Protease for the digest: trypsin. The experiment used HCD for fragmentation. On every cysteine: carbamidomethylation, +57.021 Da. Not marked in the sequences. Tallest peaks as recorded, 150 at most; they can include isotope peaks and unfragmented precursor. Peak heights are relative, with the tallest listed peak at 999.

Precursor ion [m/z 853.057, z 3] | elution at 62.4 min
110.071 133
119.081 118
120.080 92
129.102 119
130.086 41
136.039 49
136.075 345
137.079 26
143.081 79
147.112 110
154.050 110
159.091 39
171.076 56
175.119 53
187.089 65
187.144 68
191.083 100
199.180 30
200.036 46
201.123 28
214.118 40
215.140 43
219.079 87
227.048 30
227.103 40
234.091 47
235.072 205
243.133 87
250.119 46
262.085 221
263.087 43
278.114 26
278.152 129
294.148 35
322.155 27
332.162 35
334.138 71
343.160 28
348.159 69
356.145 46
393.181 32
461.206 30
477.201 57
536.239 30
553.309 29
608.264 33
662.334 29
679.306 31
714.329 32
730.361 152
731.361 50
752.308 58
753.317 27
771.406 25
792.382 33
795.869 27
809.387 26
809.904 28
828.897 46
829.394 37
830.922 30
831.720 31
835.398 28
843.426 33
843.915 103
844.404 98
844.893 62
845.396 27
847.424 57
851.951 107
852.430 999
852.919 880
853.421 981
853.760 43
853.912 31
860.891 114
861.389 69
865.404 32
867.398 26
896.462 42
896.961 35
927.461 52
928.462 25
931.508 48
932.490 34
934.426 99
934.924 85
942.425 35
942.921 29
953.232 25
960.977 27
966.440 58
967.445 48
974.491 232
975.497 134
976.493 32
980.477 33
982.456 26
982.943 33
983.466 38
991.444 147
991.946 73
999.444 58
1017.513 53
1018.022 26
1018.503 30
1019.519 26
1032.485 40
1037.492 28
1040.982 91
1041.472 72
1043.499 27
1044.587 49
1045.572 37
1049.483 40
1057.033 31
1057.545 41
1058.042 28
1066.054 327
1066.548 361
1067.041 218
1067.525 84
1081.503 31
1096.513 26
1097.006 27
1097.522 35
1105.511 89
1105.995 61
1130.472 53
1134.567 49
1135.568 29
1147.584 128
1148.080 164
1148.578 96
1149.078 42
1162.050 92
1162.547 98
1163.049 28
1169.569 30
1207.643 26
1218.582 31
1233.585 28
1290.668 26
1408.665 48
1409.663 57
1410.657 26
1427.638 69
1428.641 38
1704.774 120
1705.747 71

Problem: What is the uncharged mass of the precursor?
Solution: 2556.149 Da. Working: subtract the proton mass 1.00728 from the m/z, then multiply by 3.

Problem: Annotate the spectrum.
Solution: 147.112 -> y1, 278.152 -> y2, 393.181 -> y3, 1233.585 -> y10, 1704.774 -> y14, 934.426 -> y15++, 991.444 -> y16++, 1040.982 -> y17++, 1105.511 -> y18++, 1162.050 -> y19++, 235.072 -> b2, 348.159 -> b3, 477.201 -> b4, 129.102 -> y1-H2O, 130.086 -> y1-NH3, 795.869 -> y13-NH3++, 982.456 -> y16-H2O++, 982.943 -> y16-NH3++, 1032.485 -> y17-NH3++, 1096.513 -> y18-H2O++, 171.076 -> b2-CH4SO, 831.720 -> p-CH4SO+++, 343.160 -> internal EVN, 136.075 -> immonium Y, 159.091 -> immonium W, 137.079 -> immonium Y M+1, 934.924 -> y15++ M+1, 991.946 -> y16++ M+1, 1097.006 -> y18-H2O++ M+1, 1162.547 -> y19++ M+1, 1163.049 -> y19++ M+2

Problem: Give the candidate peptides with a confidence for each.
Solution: SM[Oxidation]LEVNYPMENGIVRNWDDMK, 0.98

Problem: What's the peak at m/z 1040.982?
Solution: At m/z 1040.982 the ion is y17++, which denotes the last 17 residues (VNYPMENGIVRNWDDMK), charge 2+.

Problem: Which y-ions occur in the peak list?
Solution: y1, y2, y3, y10, y14, y15, y16, y17, y18 and y19.

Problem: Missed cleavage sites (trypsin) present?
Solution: Missed cleavage count: 1; located after R15.